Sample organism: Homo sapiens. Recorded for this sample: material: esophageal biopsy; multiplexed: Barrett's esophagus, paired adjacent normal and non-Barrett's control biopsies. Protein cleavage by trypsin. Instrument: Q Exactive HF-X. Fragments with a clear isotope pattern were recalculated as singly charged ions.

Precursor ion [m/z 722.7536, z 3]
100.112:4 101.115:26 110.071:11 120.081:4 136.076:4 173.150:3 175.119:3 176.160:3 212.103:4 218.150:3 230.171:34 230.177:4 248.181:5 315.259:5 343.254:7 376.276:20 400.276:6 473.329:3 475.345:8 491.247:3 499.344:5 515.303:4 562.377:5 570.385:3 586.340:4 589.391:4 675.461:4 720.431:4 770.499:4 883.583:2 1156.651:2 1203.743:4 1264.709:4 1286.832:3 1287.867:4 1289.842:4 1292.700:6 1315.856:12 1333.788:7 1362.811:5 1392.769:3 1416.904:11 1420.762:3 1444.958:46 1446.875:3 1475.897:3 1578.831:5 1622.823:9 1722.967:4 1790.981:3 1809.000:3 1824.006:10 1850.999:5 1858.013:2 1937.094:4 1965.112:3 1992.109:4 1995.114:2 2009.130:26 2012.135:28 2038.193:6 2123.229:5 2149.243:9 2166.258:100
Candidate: [TMT6plex]-ITNLTQQLEQASIVK[TMT6plex] + a sodium ion in place of a proton (+21.982 Da) (site open) (prob. 0.40)
Observed mass: 2165.239 Da
Peak assignments: 230.171 = cleaved tag, 315.259 = a1+, 343.254 = b1+, 376.276 = y1+, 475.345 = y2+, 675.461 = y4+, 1264.709 = a9+, 1292.700 = b9+, 1392.769 = a10+, 1420.762 = b10+, 1578.831 = b12+, 1722.967 = y13+, 1790.981 = b14+, 1824.006 = y14+, 2166.258 = p+